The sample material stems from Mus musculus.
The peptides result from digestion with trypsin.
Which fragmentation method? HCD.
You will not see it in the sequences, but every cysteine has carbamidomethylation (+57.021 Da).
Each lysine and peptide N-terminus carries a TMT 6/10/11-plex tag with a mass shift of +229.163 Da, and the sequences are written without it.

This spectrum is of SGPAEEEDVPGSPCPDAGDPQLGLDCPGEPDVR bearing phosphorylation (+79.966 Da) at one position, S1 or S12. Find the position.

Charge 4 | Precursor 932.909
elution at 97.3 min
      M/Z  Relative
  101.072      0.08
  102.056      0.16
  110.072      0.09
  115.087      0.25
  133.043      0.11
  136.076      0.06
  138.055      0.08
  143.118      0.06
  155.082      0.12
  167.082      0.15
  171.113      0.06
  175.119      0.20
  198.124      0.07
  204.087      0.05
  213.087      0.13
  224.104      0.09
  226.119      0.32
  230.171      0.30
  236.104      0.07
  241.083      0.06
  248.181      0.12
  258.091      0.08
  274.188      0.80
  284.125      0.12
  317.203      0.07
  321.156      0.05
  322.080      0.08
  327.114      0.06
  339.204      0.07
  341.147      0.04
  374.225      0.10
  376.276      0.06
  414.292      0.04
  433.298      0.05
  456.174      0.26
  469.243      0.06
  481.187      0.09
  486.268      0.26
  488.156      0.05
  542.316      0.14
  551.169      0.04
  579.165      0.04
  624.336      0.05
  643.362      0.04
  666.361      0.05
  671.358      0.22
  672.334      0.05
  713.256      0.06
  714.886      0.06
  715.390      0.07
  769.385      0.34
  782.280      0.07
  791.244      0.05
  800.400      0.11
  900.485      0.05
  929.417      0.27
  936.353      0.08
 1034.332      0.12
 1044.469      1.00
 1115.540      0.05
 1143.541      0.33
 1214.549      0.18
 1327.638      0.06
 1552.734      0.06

Site: S12. Peptide: SGPAEEEDVPGS(ph)PCPDAGDPQLGLDCPGEPDVR. It is S12, and not S1, that fits b5 at 671.358, b8 at 1044.469 and b9 at 1143.541.

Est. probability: 99%
Explained peaks: 101.07 [imm(Q)], 102.06 [imm(E)], 133.04 [imm(C(cam))], 143.12 [internal LG-CO], 155.08 [internal GP], 171.11 [internal LG], 175.12 [y1], 198.12 [internal PQ-CO], 213.09 [internal PD], 226.12 [internal PQ], 230.17 [cleaved tag], 258.09 [internal PC], 274.19 [y2], 284.13 [internal PDA], 317.20 [b1], 322.08 [internal PGS(ph)], 339.20 [internal PQL], 341.15 [internal DPQ], 374.23 [b2], 456.17 [internal PDAGD], 469.24 [y4-NH3], 486.27 [y4], 542.32 [b4], 579.17 [internal PGS(ph)PC], 624.34 [internal PQLGLD], 643.36 [a5], 671.36 [b5], 672.33 [y6], 769.39 [y7], 800.40 [b6], 929.42 [y8], 1044.47 [b8], 1115.54 [a9], 1143.54 [b9], 1214.55 [y11], 1327.64 [y12], 1552.73 [y14]